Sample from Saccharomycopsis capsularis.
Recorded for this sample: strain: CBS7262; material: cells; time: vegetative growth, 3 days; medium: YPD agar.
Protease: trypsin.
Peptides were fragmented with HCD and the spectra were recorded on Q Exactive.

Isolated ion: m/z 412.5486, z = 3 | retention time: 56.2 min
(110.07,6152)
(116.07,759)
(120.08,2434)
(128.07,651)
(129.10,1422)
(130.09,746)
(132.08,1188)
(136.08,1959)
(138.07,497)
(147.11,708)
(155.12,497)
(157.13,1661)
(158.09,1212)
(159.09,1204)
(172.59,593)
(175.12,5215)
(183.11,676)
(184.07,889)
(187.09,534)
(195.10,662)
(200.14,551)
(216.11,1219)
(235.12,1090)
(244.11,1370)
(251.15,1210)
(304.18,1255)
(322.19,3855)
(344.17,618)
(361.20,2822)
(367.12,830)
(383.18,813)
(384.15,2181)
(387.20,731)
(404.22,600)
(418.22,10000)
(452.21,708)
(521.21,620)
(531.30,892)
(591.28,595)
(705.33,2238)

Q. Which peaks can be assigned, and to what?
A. 175.12: y1 +R; 361.20: y2 +W; 418.22: y3 +G; 531.30: y4 +I; 322.19: b3 +ALH; 591.28: b6 +PN(deam)G; 705.33: b7 +N; 158.09: y1-NH3; 344.17: y2-NH3; 172.59: y2-NH3++; 304.18: b3-H2O; 157.13: a2; 216.11: internal GW-CO; 235.12: internal HP; 244.11: internal GW; 251.15: internal LH; 384.15: internal PN(deam)GN; 110.07: immonium H; 159.09: immonium W

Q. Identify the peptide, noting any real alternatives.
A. ALHPN(deam)GNIGWR [probable]

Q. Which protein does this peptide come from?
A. Beta-glucan synthesis-associated protein (DASC09_013280, A0AAV5QIN2, Saccharomycopsis crataegensis), residues 618 to 628.